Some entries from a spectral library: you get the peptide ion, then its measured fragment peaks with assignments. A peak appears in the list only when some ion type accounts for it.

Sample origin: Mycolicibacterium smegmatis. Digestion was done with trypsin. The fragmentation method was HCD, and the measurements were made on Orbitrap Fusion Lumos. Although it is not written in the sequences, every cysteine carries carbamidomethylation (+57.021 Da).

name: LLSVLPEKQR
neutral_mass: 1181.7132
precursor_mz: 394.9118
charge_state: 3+
mz: [657.36,329.19,199.18,187.11,159.11,770.45,385.73,175.12,431.27,560.31,479.28,478.78,227.17,201.12,869.51,640.34]
intensity: [100,52,38,33,25,19,17,16,11,7,7,6,6,5,5,4]
ann: ["y5","y5^2+","a2","internal SV","internal SV-CO","y6","y6^2+","y1","y3","y4","y8^2+ isotope","y8^2+","b2","internal LS","y7","y5-NH3"]
Match confidence: near certain